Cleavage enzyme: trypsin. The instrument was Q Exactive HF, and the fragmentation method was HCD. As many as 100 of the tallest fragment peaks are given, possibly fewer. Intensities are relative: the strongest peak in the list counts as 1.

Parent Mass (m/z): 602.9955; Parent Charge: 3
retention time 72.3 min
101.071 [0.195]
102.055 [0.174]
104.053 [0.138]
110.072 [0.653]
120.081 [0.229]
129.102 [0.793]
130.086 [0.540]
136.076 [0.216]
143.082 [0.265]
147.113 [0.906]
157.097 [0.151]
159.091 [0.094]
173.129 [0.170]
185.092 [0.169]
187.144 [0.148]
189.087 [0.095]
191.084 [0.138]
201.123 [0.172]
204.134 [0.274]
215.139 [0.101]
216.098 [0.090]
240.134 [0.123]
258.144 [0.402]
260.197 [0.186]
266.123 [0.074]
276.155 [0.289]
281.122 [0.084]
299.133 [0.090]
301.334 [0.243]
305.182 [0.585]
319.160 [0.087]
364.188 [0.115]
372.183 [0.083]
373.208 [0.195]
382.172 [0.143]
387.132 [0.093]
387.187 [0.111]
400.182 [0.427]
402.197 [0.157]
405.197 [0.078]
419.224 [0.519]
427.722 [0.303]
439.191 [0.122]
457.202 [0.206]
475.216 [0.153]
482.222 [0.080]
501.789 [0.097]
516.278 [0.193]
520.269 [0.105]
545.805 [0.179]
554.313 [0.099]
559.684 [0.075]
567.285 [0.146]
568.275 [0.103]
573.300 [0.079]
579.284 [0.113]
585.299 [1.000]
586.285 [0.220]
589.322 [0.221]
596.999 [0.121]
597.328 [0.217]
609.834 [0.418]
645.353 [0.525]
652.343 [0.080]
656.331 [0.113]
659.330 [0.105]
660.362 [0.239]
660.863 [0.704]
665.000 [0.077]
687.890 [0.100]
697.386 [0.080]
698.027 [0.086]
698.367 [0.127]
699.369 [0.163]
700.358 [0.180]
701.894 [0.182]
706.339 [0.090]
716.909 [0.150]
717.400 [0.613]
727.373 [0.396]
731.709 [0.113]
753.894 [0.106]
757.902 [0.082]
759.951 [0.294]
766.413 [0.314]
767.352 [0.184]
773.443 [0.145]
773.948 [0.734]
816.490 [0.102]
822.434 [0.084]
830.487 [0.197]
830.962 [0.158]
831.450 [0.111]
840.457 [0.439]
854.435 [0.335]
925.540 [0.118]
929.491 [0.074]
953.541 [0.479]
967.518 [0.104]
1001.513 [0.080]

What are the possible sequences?
ERELQALLHQAIEEK
ID confidence: confident, 99%

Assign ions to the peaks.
{"imm(Q)": 101.071, "a1": 102.055, "imm(H)": 110.072, "y1-H2O": 129.102, "y1-NH3": 130.086, "y1": 147.113, "y2-H2O": 258.144, "y2": 276.155, "b6^2+": 364.188, "y3-H2O": 387.187, "y3": 405.197, "y7^2+": 427.722, "b9^2+": 545.805, "y5": 589.322, "b10^2+": 609.834, "b11^2+": 645.353, "b5": 656.331, "y12-H2O^2+": 687.890, "y6-H2O": 699.369, "b12^2+": 701.894, "b6": 727.373, "b13-NH3^2+": 757.902, "b13^2+": 766.413, "b7": 840.457, "y7": 854.435, "a8": 925.540, "b8": 953.541, "y8": 967.518}

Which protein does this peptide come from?
Mitogen-activated protein kinase kinase kinase 5 (Map3k5, O35099), residues 1270 to 1284.

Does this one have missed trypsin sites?
It contains 1, located after R2.

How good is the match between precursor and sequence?
Calculated m/z 602.9951 implies an error of +0.6 ppm.

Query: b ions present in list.
b5, b6, b7, b8, b9, b10, b11, b12 and b13.